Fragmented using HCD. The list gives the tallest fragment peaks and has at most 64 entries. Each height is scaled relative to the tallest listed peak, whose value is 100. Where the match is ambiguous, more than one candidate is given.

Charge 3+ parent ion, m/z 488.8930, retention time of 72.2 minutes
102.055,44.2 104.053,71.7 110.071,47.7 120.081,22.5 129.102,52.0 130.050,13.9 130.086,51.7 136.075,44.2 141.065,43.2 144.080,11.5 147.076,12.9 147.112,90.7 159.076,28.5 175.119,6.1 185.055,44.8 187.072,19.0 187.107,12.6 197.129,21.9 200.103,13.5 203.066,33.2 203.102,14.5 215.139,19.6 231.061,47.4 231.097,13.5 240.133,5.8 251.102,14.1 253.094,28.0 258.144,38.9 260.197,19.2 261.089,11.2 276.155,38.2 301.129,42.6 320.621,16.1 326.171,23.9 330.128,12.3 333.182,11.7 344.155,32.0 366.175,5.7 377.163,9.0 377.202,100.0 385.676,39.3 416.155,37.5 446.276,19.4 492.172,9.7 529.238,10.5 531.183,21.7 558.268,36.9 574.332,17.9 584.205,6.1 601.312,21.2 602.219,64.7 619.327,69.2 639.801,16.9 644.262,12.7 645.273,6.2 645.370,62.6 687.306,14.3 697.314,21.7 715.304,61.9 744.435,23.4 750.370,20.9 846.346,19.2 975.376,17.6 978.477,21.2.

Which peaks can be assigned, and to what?
102.055 is imm E, 104.053 is imm M, 110.071 is imm H, 129.102 is y1-18, 130.086 is y1-17, 136.075 is imm Y, 147.112 is y1, 159.076 is a2, 187.072 is b2, 197.129 is internal IT-18, 203.102 is internal TE-28, 215.139 is internal IT, 231.097 is internal TE, 253.094 is internal HD, 258.144 is y2-18, 261.089 is internal ME, 276.155 is y2, 301.129 is internal YH, 366.175 is internal HDL, 377.202 is y3, 416.155 is internal DYH, 529.238 is internal YHDL, 531.183 is internal DYHD, 558.268 is y9^2+, 584.205 is b5-18, 601.312 is y5-18, 602.219 is b5, 619.327 is y5, 639.801 is y10^2+, 687.306 is a6, 697.314 is y11^2+, 715.304 is b6, 750.370 is y6, 846.346 is b7, 975.376 is b8, 978.477 is y8

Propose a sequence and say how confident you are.
ADYHDLMEITEK
Estimated probability: 99%

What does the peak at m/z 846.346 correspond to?
The m/z 846.346 peak is b7, meaning the first 7 residues (ADYHDLM), charge 1+.

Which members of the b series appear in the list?
b2, b5, b6, b7 and b8.